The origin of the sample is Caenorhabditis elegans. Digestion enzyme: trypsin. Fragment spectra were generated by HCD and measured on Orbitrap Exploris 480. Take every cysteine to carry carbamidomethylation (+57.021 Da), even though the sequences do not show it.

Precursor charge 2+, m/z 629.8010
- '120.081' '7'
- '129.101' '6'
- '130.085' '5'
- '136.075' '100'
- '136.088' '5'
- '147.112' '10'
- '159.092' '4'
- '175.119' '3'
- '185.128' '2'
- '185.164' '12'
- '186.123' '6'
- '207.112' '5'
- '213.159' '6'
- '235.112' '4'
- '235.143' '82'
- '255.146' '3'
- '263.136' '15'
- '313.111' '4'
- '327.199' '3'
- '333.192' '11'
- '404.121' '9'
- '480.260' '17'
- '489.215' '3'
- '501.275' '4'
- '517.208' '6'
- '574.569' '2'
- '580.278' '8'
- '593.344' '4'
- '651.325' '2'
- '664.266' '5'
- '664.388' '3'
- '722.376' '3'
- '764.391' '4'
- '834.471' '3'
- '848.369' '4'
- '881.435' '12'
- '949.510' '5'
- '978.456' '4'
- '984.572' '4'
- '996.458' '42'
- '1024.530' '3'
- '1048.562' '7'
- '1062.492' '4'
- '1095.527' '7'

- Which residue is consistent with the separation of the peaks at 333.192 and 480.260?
  The interval measures 147.068 and matches phenylalanine (F), residue mass 147.068.

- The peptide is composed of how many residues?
  10 residues.

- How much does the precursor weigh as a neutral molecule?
  It is 1257.587 Da, since (m/z − 1.00728) × 2 gives that value.

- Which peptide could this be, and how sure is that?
  YVDGCAIFWK (firm, 99%)

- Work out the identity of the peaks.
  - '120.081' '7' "imm. F"
- '129.101' '6' "y1-18"
- '130.085' '5' "y1-17"
- '136.075' '100' "imm. Y"
- '136.088' '5' "n/a"
- '147.112' '10' "y1"
- '159.092' '4' "imm. W"
- '175.119' '3' "n/a"
- '185.128' '2' "internal AI"
- '185.164' '12' "n/a"
- '186.123' '6' "n/a"
- '207.112' '5' "n/a"
- '213.159' '6' "n/a"
- '235.112' '4' "n/a"
- '235.143' '82' "a2"
- '255.146' '3' "n/a"
- '263.136' '15' "b2"
- '313.111' '4' "n/a"
- '327.199' '3' "n/a"
- '333.192' '11' "y2"
- '404.121' '9' "internal DGCA"
- '480.260' '17' "y3"
- '489.215' '3' "n/a"
- '501.275' '4' "n/a"
- '517.208' '6' "n/a"
- '574.569' '2' "n/a"
- '580.278' '8' "n/a"
- '593.344' '4' "y4"
- '651.325' '2' "n/a"
- '664.266' '5' "n/a"
- '664.388' '3' "n/a"
- '722.376' '3' "n/a"
- '764.391' '4' "n/a"
- '834.471' '3' "n/a"
- '848.369' '4' "n/a"
- '881.435' '12' "y7"
- '949.510' '5' "n/a"
- '978.456' '4' "y8-18"
- '984.572' '4' "n/a"
- '996.458' '42' "y8"
- '1024.530' '3' "n/a"
- '1048.562' '7' "n/a"
- '1062.492' '4' "n/a"
- '1095.527' '7' "y9"

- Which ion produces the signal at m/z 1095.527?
  Peak m/z 1095.527 -> y9: the last 9 residues (VDGCAIFWK), charge 1+.

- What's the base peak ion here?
  Peak m/z 136.075 -> imm. Y: the immonium ion of tyrosine.